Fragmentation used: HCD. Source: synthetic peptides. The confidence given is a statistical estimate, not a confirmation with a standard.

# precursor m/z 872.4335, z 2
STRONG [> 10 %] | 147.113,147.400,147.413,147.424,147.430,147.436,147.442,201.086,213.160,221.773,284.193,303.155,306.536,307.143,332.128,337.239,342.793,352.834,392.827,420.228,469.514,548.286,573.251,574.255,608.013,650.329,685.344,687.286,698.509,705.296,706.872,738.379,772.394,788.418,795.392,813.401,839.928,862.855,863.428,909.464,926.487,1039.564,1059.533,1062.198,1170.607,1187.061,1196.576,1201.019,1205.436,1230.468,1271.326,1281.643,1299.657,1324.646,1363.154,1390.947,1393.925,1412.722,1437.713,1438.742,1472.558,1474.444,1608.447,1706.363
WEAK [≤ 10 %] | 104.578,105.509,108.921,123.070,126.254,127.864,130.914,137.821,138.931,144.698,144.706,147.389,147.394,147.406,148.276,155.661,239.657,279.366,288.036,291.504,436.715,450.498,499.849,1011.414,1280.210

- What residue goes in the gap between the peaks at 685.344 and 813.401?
  The residue mass of glutamine (Q) is 128.059, which matches the gap of 128.057.

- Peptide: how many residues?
  Peptide length = 14 residues.

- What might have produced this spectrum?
  EAMLEMLLQHQIC(cam)K [99%]

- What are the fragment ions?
  y1 147.113, b2 201.086, y2 307.143, b3 332.128, y3 420.228, y4 548.286, b5 574.255, y10++ 650.329, y5 685.344, b6-H2O 687.286, b6 705.296, y11++ 706.872, y12++ 772.394, y6 813.401, prec-H2O++ 863.428, y7-NH3 909.464, y7 926.487, y8 1039.564, b9 1059.533, y9 1170.607, b10 1196.576, y10-H2O 1281.643, y10 1299.657, b11 1324.646, y11 1412.722, b12 1437.713

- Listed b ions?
  b2, b3, b5, b6, b9, b10, b11 and b12.

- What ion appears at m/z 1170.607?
  m/z 1170.607 is assigned as y9, that is, the last 9 residues (MLLQHQICK), charge 1+.

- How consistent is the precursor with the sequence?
  The calculated m/z comes out at 872.4332, for an error of +0.4 ppm.